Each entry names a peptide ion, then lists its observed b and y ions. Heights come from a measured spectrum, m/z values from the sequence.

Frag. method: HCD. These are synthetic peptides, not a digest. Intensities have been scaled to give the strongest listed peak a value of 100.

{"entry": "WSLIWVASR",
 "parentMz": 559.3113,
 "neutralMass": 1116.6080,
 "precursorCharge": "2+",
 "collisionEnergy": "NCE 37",
 "ms2": [[175.119, 15, "y1"], [262.151, 6, "y2"], [274.119, 17, "b2"], [333.188, 21, "y3"], [387.203, 7, "b3"], [432.257, 37, "y4"], [500.287, 3, "b4"], [618.336, 100, "y5"], [731.420, 57, "y6"], [844.504, 44, "y7"], [931.536, 56, "y8"]]}

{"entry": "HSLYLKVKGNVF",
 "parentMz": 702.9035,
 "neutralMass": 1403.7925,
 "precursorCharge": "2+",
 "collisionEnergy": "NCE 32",
 "ms2": [[166.086, 27, "y1"], [225.098, 100, "b2"], [338.182, 31, "b3"], [485.298, 17, "b8^2"], [501.246, 32, "b4"], [564.314, 44, "y5"], [634.374, 23, "y11^2"], [791.477, 21, "y7"], [841.493, 17, "b7"], [904.561, 22, "y8"], [1180.709, 28, "y10"]]}

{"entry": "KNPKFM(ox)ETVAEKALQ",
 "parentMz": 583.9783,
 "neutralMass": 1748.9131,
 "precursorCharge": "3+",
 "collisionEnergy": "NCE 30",
 "ms2": [[147.076, 100, "y1"], [243.145, 26, "b2"], [260.160, 37, "y2"], [330.190, 4, "y6^2"], [331.198, 6, "y3"], [340.198, 7, "b3"], [379.724, 4, "y7^2"], [381.702, 3, "b6^2"], [430.248, 1, "y8^2"], [446.223, 9, "b7^2"], [459.293, 16, "y4"], [468.293, 4, "b4"], [496.747, 20, "b8^2"], [546.281, 15, "b9^2"], [568.287, 3, "y10^2"], [581.800, 7, "b10^2"], [588.335, 25, "y5"], [615.361, 4, "b5"], [641.821, 2, "y11^2"], [646.321, 13, "b11^2"], [659.372, 82, "y6"], [705.869, 9, "y12^2"], [710.369, 11, "b12^2"], [745.887, 31, "b13^2"], [754.395, 90, "y13^2"], [758.441, 32, "y7"], [762.397, 4, "b6"], [802.429, 25, "b14^2"], [811.416, 32, "y14^2"], [859.488, 12, "y8"], [891.439, 4, "b7"], [988.531, 6, "y9"], [992.487, 3, "b8"], [1091.555, 2, "b9"], [1135.566, 2, "y10"], [1162.593, 2, "b10"], [1282.635, 4, "y11"], [1291.635, 4, "b11"]]}

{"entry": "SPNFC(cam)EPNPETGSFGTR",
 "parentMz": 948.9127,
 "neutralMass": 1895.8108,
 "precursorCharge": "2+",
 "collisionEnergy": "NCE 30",
 "ms2": [[175.119, 6, "y1"], [185.092, 12, "b2"], [276.167, 2, "y2"], [299.135, 14, "b3"], [333.188, 6, "y3"], [446.203, 21, "b4"], [480.257, 4, "y4"], [567.289, 2, "y5"], [581.778, 3, "y11^2"], [606.234, 11, "b5"], [624.310, 10, "y6"], [725.358, 17, "y7"], [735.277, 20, "b6"], [854.400, 4, "y8"], [905.397, 4, "y16^2"], [946.372, 5, "b8"], [951.453, 40, "y9"], [1065.496, 5, "y10"], [1162.549, 100, "y11"], [1291.591, 21, "y12"], [1451.622, 23, "y13"], [1598.690, 5, "y14"], [1712.733, 3, "y15"]]}

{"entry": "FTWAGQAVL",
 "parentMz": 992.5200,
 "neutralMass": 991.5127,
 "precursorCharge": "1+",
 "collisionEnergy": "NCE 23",
 "ms2": [[231.170, 1, "y2"], [249.123, 1, "b2"], [302.207, 1, "y3"], [430.266, 9, "y4"], [435.203, 8, "b3"], [487.287, 10, "y5"], [506.240, 17, "b4"], [558.325, 13, "y6"], [563.261, 6, "b5"], [691.320, 39, "b6"], [762.357, 96, "b7"], [845.452, 2, "y8"], [861.425, 100, "b8"]]}

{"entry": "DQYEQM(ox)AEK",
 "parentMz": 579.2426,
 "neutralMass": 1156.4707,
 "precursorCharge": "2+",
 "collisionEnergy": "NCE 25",
 "ms2": [[147.113, 8, "y1"], [244.093, 82, "b2"], [276.155, 4, "y2"], [347.193, 6, "y3"], [376.168, 1, "y6^2"], [407.156, 11, "b3"], [457.700, 10, "y7^2"], [494.228, 8, "y4"], [521.729, 3, "y8^2"], [536.199, 5, "b4"], [622.286, 20, "y5"], [664.257, 1, "b5"], [751.329, 40, "y6"], [811.293, 2, "b6"], [882.330, 2, "b7"], [914.392, 100, "y7"], [1011.372, 3, "b8"]]}

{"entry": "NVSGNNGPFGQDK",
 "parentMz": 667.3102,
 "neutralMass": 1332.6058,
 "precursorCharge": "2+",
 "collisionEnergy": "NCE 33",
 "ms2": [[147.113, 7, "y1"], [214.119, 51, "b2"], [262.140, 17, "y2"], [301.151, 9, "b3"], [346.174, 1, "y6^2"], [358.172, 1, "b4"], [390.198, 5, "y3"], [447.220, 40, "y4"], [472.215, 2, "b5"], [560.755, 2, "y11^2"], [586.258, 1, "b6"], [594.288, 6, "y5"], [643.279, 1, "b7"], [691.341, 33, "y6"], [748.362, 41, "y7"], [862.405, 19, "y8"], [976.448, 10, "y9"], [1033.470, 27, "y10"], [1120.502, 100, "y11"]]}

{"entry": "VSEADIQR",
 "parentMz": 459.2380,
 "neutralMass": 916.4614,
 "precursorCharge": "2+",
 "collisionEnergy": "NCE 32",
 "ms2": [[175.119, 21, "y1"], [187.108, 31, "b2"], [266.148, 1, "y4^2"], [301.666, 1, "y5^2"], [303.178, 18, "y2"], [316.150, 3, "b3"], [366.188, 1, "y6^2"], [387.187, 1, "b4"], [409.704, 1, "y7^2"], [416.262, 50, "y3"], [502.214, 1, "b5"], [531.289, 32, "y4"], [602.326, 70, "y5"], [615.298, 1, "b6"], [731.368, 69, "y6"], [818.400, 100, "y7"]]}

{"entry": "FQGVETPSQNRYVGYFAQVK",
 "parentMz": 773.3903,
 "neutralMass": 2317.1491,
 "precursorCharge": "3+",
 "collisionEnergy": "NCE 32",
 "ms2": [[147.113, 34, "y1"], [246.181, 34, "y2"], [276.134, 67, "b2"], [333.156, 46, "b3"], [374.240, 11, "y3"], [445.277, 16, "y4"], [592.345, 12, "y5"], [780.402, 8, "y13^2"], [812.430, 23, "y7"], [828.928, 73, "y14^2"], [879.452, 36, "y15^2"], [943.973, 57, "y16^2"], [993.508, 12, "y17^2"], [1022.018, 100, "y18^2"], [1656.849, 15, "y14"]]}

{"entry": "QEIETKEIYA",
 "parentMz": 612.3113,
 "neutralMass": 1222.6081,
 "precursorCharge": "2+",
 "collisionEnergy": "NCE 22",
 "ms2": [[253.118, 100, "y2"], [258.108, 34, "b2"], [366.202, 4, "y3"], [371.193, 12, "b3"], [427.219, 1, "y7^2"], [429.714, 2, "b7^2"], [483.761, 8, "y8^2"], [486.256, 9, "b8^2"], [495.245, 2, "y4"], [500.235, 7, "b4"], [567.787, 44, "b9^2"], [623.340, 13, "y5"], [724.388, 30, "y6"], [853.430, 38, "y7"], [858.420, 7, "b7"], [966.514, 42, "y8"], [971.504, 52, "b8"], [1095.557, 3, "y9"], [1134.568, 2, "b9"]]}